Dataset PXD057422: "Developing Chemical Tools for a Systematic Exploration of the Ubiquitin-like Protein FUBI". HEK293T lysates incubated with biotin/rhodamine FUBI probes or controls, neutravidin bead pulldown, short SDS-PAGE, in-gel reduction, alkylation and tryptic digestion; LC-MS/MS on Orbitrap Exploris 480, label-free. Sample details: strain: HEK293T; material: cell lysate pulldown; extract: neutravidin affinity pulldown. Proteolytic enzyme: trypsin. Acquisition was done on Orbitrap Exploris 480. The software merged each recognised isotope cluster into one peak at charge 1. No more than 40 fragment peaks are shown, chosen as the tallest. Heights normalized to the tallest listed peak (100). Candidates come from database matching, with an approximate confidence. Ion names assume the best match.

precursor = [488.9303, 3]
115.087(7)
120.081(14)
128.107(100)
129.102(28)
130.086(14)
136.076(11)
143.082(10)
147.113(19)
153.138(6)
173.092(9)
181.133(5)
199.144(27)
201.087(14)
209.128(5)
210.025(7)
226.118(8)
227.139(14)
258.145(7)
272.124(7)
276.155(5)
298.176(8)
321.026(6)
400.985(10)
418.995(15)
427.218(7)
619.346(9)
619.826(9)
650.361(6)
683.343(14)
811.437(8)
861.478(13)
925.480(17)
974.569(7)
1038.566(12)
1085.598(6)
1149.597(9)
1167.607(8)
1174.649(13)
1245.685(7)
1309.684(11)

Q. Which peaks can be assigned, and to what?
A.
* 147.113 = y1 +K
* 276.155 = y2 +E
* 683.343 = y5 +FM[Oxidation]L
* 811.437 = y6 +K
* 925.480 = y7 +N
* 1038.566 = y8 +L
* 1167.607 = y9 +E
* 619.826 = y10²⁺ +A
* 1309.684 = y11 +A
* 227.139 = b2 +[Acetyl]-LA
* 298.176 = b3 +A
* 427.218 = b4 +E
* 129.102 = y1-H2O
* 130.086 = y1-NH3
* 258.145 = y2-H2O
* 619.346 = y5-CH4SO
* 861.478 = y7-CH4SO
* 974.569 = y8-CH4SO
* 1149.597 = y9-H2O
* 1174.649 = y10-CH4SO
* 1245.685 = y11-CH4SO
* 209.128 = b2-H2O
* 128.107 = a1
* 199.144 = a2
* 115.087 = int AA-CO
* 143.082 = int AA
* 173.092 = int AE-CO
* 201.087 = int AE
* 272.124 = int AAE
* 120.081 = imm F

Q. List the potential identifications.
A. {"[Acetyl]-LAAELNKFM[Oxidation]LEK": "probable"}

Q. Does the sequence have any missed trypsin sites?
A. Cleavage did not occur after K7; the total is 1.